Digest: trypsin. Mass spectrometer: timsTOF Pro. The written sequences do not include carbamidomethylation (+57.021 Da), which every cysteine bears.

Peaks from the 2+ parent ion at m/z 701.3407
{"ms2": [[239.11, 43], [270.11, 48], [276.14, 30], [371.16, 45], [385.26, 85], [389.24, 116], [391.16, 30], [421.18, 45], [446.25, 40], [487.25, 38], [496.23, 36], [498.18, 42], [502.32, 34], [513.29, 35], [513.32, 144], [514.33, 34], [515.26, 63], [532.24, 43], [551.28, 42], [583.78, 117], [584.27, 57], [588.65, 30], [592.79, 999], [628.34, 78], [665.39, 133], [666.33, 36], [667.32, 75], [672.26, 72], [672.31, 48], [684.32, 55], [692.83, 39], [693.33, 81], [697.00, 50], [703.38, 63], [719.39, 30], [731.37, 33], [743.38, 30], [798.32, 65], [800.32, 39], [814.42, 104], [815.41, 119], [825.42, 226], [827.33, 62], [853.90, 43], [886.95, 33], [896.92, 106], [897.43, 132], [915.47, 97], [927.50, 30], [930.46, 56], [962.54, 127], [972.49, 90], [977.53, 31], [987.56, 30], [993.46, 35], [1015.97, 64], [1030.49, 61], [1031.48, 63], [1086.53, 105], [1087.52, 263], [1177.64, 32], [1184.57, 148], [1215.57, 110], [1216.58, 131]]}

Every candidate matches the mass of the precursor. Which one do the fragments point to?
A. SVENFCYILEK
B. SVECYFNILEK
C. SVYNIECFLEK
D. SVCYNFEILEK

A, SVENFCYILEK.

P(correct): 99%
Peak labels:
y3: 389.24
y4: 502.32
y5: 665.39
y6: 825.42
y7: 972.49
y8: 1086.53
y9: 1215.57
precursor-17(2+): 692.83
y9 13C: 1216.58
Likely also present: AFPGDTWDQPLR [z=2] - y3 385.26, y4 513.32, y5 628.34, y6 814.42, y7 915.47, y8 1030.49, y9 1087.52, y10 1184.57